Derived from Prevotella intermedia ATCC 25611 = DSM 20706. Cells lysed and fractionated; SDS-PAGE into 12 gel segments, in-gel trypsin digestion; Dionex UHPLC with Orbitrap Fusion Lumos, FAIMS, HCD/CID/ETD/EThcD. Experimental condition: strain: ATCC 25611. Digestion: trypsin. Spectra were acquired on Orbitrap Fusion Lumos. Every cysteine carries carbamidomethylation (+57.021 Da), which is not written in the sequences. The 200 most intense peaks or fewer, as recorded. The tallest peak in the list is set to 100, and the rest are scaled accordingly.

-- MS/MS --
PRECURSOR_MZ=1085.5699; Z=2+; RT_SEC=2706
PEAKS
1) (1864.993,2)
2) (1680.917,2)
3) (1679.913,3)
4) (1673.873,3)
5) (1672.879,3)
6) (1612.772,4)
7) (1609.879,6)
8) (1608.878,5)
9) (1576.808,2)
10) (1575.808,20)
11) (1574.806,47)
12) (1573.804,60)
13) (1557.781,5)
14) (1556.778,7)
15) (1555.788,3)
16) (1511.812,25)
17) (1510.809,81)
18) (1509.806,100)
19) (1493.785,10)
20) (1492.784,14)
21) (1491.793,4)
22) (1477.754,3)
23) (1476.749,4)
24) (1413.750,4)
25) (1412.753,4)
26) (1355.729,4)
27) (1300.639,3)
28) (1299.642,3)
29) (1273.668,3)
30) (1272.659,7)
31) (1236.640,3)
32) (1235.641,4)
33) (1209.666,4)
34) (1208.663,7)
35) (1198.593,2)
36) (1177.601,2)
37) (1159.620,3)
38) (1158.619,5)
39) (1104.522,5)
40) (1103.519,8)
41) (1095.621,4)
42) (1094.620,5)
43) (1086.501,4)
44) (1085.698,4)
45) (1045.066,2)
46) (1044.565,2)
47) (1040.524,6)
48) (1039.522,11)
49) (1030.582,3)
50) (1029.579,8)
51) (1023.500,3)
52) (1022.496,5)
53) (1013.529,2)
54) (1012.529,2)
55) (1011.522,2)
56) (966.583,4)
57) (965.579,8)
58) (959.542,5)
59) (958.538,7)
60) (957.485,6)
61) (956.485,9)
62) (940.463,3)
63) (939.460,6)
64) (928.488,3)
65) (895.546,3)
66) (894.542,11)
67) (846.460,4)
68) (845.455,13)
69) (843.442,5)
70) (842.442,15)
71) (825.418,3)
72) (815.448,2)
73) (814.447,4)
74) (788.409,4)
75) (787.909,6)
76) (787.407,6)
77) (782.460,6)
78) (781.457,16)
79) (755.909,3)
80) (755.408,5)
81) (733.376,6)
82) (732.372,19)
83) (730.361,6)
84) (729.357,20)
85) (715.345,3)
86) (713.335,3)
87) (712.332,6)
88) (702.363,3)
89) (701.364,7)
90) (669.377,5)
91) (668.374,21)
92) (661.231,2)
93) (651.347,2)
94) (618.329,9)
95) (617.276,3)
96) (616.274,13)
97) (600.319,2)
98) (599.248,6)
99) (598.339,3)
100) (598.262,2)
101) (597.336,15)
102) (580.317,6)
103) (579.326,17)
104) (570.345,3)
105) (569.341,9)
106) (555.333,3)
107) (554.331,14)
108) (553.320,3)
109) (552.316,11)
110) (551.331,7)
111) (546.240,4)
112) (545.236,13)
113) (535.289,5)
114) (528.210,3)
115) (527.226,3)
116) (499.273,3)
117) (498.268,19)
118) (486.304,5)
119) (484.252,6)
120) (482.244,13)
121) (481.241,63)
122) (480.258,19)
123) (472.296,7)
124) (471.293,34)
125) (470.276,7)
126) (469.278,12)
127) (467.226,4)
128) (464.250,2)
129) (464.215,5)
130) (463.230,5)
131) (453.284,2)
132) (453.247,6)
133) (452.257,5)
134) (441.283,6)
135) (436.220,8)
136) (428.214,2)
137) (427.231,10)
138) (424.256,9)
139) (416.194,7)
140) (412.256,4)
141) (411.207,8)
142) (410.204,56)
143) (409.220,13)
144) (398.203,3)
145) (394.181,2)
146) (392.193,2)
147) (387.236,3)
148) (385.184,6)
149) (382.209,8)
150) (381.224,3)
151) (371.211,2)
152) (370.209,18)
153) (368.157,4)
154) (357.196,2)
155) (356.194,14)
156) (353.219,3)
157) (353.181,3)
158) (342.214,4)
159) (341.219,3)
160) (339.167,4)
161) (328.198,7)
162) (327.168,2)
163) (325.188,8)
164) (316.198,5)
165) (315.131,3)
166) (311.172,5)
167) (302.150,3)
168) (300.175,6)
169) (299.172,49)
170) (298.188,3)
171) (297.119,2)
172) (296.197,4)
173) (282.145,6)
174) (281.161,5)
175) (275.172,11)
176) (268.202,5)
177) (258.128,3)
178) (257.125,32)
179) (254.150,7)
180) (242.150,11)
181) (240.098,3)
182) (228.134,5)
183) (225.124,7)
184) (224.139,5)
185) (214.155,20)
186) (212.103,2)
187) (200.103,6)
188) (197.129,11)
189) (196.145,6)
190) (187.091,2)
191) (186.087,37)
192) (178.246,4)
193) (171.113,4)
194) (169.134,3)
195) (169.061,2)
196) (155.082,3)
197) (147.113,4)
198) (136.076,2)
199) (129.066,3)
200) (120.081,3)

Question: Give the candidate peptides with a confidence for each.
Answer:
- QIGQAVPGFNEALLNM(ox)PVGAK	0.99

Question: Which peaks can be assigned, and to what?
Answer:
147.113: y1+ +K
275.172: y3+ +GA
471.293: y5+ +PV
618.329: y6+ +M(ox)
732.372: y7+ +N
845.455: y8+ +L
958.538: y9+ +L
1029.579: y10+ +A
1158.619: y11+ +E
1272.659: y12+ +N
1476.749: y14+ +GF
1573.804: y15+ +P
787.407: y15++
1672.879: y16+ +V
242.150: b2+ +QI
299.172: b3+ +G
427.231: b4+ +Q
498.268: b5+ +A
597.336: b6+ +V
1012.529: b10+
554.331: y6-CH4SO+
668.374: y7-CH4SO+
715.345: y7-NH3+
781.457: y8-CH4SO+
894.542: y9-CH4SO+
965.579: y10-CH4SO+
1094.620: y11-CH4SO+
1208.663: y12-CH4SO+
1355.729: y13-CH4SO+
701.364: y13-H2O++
1412.753: y14-CH4SO+
1509.806: y15-CH4SO+
1555.788: y15-H2O+
1556.778: y15-NH3+
755.408: y15-CH4SO++
1608.878: y16-CH4SO+
1679.913: y17-CH4SO+
1864.993: y19-CH4SO+
956.485: y19-NH3++
224.139: b2-H2O+
225.124: b2-NH3+
281.161: b3-H2O+
282.145: b3-NH3+
409.220: b4-H2O+
410.204: b4-NH3+
480.258: b5-H2O+
481.241: b5-NH3+
579.326: b6-H2O+
214.155: a2+
470.276: a5+
569.341: a6+
129.066: GA internal
155.082: PG internal
169.134: VP-CO internal
171.113: IG internal
186.087: GQ internal
197.129: VP internal
200.103: QA internal
228.134: LN internal
254.150: VPG internal
257.125: GQA internal
297.119: NEA-H2O internal
302.150: PGF internal
315.131: NEA internal
325.188: AVPG internal
341.219: LLN internal
356.194: GQAV internal
370.209: IGQA internal
412.256: ALLN internal
416.194: PGFN internal
428.214: NEAL internal
545.236: PGFNE internal
616.274: PGFNEA internal
120.081: Imm-F
187.091: GQ internal iso1
258.128: GQA internal iso1
300.175: b3+ iso1
357.196: GQAV internal iso1
371.211: IGQA internal iso1
411.207: b4-NH3+ iso1
472.296: y5+ iso1
482.244: b5-NH3+ iso1
499.273: b5+ iso1
546.240: PGFNE internal iso1
555.333: y6-CH4SO+ iso1
570.345: a6+ iso1
598.339: b6+ iso1
617.276: PGFNEA internal iso1
669.377: y7-CH4SO+ iso1
733.376: y7+ iso1
755.909: y15-CH4SO++ iso1
782.460: y8-CH4SO+ iso1
787.909: y15++ iso1
788.409: y15++ iso2
846.460: y8+ iso1
895.546: y9-CH4SO+ iso1
959.542: y9+ iso1
966.583: y10-CH4SO+ iso1
1013.529: b10+ iso1
1030.582: y10+ iso1
1095.621: y11-CH4SO+ iso1
1159.620: y11+ iso1
1209.666: y12-CH4SO+ iso1
1273.668: y12+ iso1
1413.750: y14-CH4SO+ iso1
1477.754: y14+ iso1
1510.809: y15-CH4SO+ iso1
1511.812: y15-CH4SO+ iso2
1557.781: y15-NH3+ iso1
1574.806: y15+ iso1
1575.808: y15+ iso2
1576.808: y15+ iso3
1609.879: y16-CH4SO+ iso1
1673.873: y16+ iso1
1680.917: y17-CH4SO+ iso1

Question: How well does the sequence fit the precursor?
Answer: Expected m/z 1085.5699; deviation 0.0 ppm.

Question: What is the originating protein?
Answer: Peptidyl-prolyl cis-trans isomerase (CUC04_07050, A0A2G9IHC6), residues 229 to 249 (not unique: other genes encoding it, 11).